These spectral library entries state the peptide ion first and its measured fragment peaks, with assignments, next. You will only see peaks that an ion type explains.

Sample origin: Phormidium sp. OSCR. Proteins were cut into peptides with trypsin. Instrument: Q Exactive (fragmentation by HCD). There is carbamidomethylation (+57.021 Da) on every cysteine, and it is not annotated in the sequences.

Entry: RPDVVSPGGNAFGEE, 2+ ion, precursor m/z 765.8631
peak 120.081 86 <imm F>
peak 130.050 16 <y1-H2O+>
peak 148.060 72 <y1+>
peak 159.076 17 <GE-CO internal>
peak 187.071 52 <GE internal>
peak 205.097 16 <FG internal>
peak 254.161 12 <b2+>
peak 259.092 60 <y2-H2O+>
peak 277.103 14 <y2+>
peak 316.114 24 <y3-H2O+>
peak 326.146 19 <PGGN internal>
peak 334.138 33 <FGE internal>
peak 369.188 20 <b3+>
peak 397.183 12 <PGGNA internal>
peak 463.184 4 <y4-H2O+>
peak 468.257 26 <b4+>
peak 481.192 32 <y4+>
peak 481.741 3 <b10-NH3++>
peak 490.253 13 <b10++>
peak 517.260 5 <b11-NH3++>
peak 525.770 55 <b11++>
peak 539.332 5 <a5+>
peak 544.251 3 <PGGNAF internal>
peak 552.228 4 <y5+>
peak 567.325 72 <b5+>
peak 626.364 6 <a6+>
peak 627.816 4 <b13++>
peak 636.349 29 <b6-H2O+>
peak 654.357 100 <b6+>
peak 757.356 3 <parent-NH3++>
peak 808.430 5 <b8+>
peak 865.447 14 <b9+>
peak 877.368 37 <y9+>
peak 979.489 31 <b10+>
peak 1022.536 31 <a11+>
peak 1050.531 94 <b11+>
peak 1169.610 23 <a12+>
peak 1197.601 55 <b12+>
peak 1254.630 20 <b13+>
peak 1383.654 3 <b14+>
Reliability: 99%

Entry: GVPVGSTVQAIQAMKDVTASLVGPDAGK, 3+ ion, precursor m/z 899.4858
peak 254.149 39 <b3+>
peak 275.170 28 <y3+>
peak 313.185 9 <QAI internal>
peak 341.181 12 <PVGS internal>
peak 487.249 28 <y5+>
peak 544.271 100 <y6+>
peak 643.343 44 <y7+>
peak 756.424 10 <y8+>
peak 843.455 29 <y9+>
peak 844.445 9 <y17++>
peak 847.447 33 <y26+++>
peak 847.782 74 <y26+++ iso1>
peak 914.486 46 <y10+>
peak 1000.512 35 <y20++>
peak 1015.539 41 <y11+>
peak 1100.583 12 <y22++>
peak 1114.600 11 <y12+>
peak 1172.608 99 <y24++>
peak 1270.679 11 <y26++>
peak 1488.759 11 <y15+>
Reliability: 90%

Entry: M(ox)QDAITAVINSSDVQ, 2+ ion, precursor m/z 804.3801
peak 130.050 49 <y1-NH3+>
peak 147.076 100 <y1+>
peak 202.082 19 <NS internal>
peak 228.134 19 <y2-H2O+>
peak 229.117 10 <y2-NH3+>
peak 246.144 38 <y2+>
peak 276.100 17 <b2+>
peak 290.098 14 <SSD internal>
peak 361.172 12 <y3+>
peak 389.167 12 <SSDV internal>
peak 391.127 18 <b3+>
peak 398.165 7 <b4-CH4SO+>
peak 404.141 32 <NSSD internal>
peak 462.163 38 <b4+>
peak 517.225 18 <y5-H2O+>
peak 535.235 7 <y5+>
peak 547.252 14 <a5+>
peak 575.249 25 <b5+>
peak 649.281 9 <y6+>
peak 676.292 9 <b6+>
peak 729.328 13 <b7-H2O+>
peak 747.332 22 <b7+>
peak 762.362 14 <y7+>
peak 818.403 10 <a8+>
peak 828.389 17 <b8-H2O+>
peak 846.400 40 <b8+>
peak 959.485 13 <b9+>
Reliability: 99%